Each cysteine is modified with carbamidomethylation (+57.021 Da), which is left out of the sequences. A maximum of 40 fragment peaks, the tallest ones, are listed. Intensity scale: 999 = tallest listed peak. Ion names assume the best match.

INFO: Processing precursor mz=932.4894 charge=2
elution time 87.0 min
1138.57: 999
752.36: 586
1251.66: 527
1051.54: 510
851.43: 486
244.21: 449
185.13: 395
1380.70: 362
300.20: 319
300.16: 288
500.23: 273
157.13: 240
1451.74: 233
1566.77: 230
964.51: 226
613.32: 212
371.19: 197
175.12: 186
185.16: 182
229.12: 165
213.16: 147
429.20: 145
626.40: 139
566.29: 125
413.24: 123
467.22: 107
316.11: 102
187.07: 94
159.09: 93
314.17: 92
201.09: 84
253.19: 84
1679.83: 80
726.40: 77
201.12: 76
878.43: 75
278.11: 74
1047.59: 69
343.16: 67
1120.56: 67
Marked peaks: y1 +R (175.12) | y3 +YE (467.22) | y4 +V (566.29) | y6 +GE (752.36) | y7 +V (851.43) | y8 +L (964.51) | y9 +S (1051.54) | y10 +S (1138.57) | y11 +L (1251.66) | y12 +E (1380.70) | y13 +A (1451.74) | y14 +D (1566.77) | b2 +IA (185.13) | b4 +LD (413.24) | b6 +AE (613.32) | b7 +L (726.40) | y10-H2O (1120.56) | a2 (157.13) | LV-CO internal (185.16) | DA internal (187.07) | AE internal (201.09) | LS internal (201.12) | LV internal (213.16) | LD internal (229.12) | ALD internal (300.16) | AEL internal (314.17) | DAE internal (316.11) | ALDA internal (371.19) | LDAE internal (429.20)
Interpretation: IALDAELSSLVGEVYER (confident, 99%)
PTMs: none | Elemental formula: C82H134N20O29 | Monoisotopic mass: 1862.9626 Da | Mass error: +0.9 ppm | Intensity explained: 81% | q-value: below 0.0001 | Protein: Serine/threonine-protein kinase TOR (EHI_169320, C4M249) | Protein positions: 1458-1474 | Taxon: Entamoeba histolytica | Precursor neutral mass: 1862.964 Da | Stretches of unproven order: I1-A2, G12-E13, Y15-E16

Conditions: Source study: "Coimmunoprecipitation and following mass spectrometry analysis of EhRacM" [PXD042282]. Material from Entamoeba histolytica HM-1:IMSS was analysed. Conditions of this sample: strain: HM-1:IMSS; material: trophozoites; genotype: HA-EhRacM overexpression; treatment: DSP crosslinking; medium: BIS medium; extract: anti-HA co-immunoprecipitation eluate. Digestion was done with trypsin. Spectra from Orbitrap Fusion Lumos.